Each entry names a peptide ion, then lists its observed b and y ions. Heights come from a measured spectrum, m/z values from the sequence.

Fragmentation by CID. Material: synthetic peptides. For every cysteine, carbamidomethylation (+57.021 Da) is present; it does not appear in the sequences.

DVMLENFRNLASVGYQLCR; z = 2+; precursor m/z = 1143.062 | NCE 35
```text
[448.234, 2] "y3"
[576.292, 2] "y4"
[739.356, 2] "y5"
[792.409, 2] "y13++"
[796.377, 10] "y6"
[849.381, 23] "b7"
[895.445, 5] "y7"
[913.952, 2] "y15++"
[970.494, 4] "y16++"
[982.477, 9] "y8"
[1005.482, 6] "b8"
[1036.014, 8] "y17++"
[1053.515, 11] "y9"
[1056.006, 1] "b18++"
[1085.548, 100] "y18++"
[1119.525, 3] "b9"
[1166.599, 4] "y10"
[1232.609, 3] "b10"
[1280.642, 11] "y11"
[1303.646, 6] "b11"
[1390.678, 3] "b12"
[1489.747, 6] "b13"
[1546.768, 4] "b14"
[1709.832, 3] "b15"
[1837.890, 2] "b16"
[1950.974, 2] "b17"
```

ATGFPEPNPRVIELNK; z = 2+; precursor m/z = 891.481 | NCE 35
```text
[261.156, 3] "y2"
[374.240, 10] "y3"
[377.182, 5] "b4"
[474.235, 2] "b5"
[503.282, 7] "y4"
[590.346, 22] "y10++"
[603.277, 10] "b6"
[616.366, 4] "y5"
[640.343, 3] "b12++"
[703.394, 100] "y12++"
[704.865, 6] "b13++"
[715.435, 2] "y6"
[761.407, 6] "b14++"
[776.928, 17] "y13++"
[805.438, 33] "y14++"
[814.373, 5] "b8"
[818.428, 11] "b15++"
[855.962, 9] "y15++"
[968.589, 19] "y8"
[1067.527, 3] "b10"
[1082.632, 3] "y9"
[1166.595, 5] "b11"
[1179.684, 74] "y10"
[1279.679, 19] "b12"
[1308.727, 6] "y11"
[1405.780, 71] "y12"
[1408.722, 25] "b13"
[1521.806, 23] "b14"
[1609.870, 2] "y14"
[1635.849, 7] "b15"
```

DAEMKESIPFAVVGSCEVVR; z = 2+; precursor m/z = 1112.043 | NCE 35
```text
[447.154, 2] "b4"
[662.329, 1] "y5"
[704.292, 6] "b6"
[749.361, 2] "y6"
[791.324, 3] "b7"
[806.383, 11] "y7"
[888.969, 4] "y16++"
[904.408, 15] "b8"
[905.451, 12] "y8"
[954.490, 6] "y17++"
[1004.519, 7] "y9"
[1019.011, 2] "y18++"
[1054.529, 12] "y19++"
[1075.556, 5] "y10"
[1219.566, 2] "b11"
[1222.625, 1] "y11"
[1318.635, 4] "b12"
[1319.678, 100] "y12"
[1417.703, 4] "b13"
[1432.762, 5] "y13"
[1519.794, 9] "y14"
[1648.836, 7] "y15"
```

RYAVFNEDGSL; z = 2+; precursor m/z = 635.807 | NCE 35
```text
[219.134, 6] "y2"
[276.155, 4] "y3"
[320.172, 2] "b2"
[391.209, 20] "b3"
[490.277, 60] "b4"
[498.233, 3] "b8++"
[520.225, 14] "y5"
[526.743, 10] "b9++"
[570.259, 100] "b10++"
[751.389, 19] "b6"
[781.336, 38] "y7"
[880.431, 31] "b7"
[951.442, 2] "y9"
[995.458, 13] "b8"
[1052.480, 16] "b9"
[1139.512, 12] "b10"
```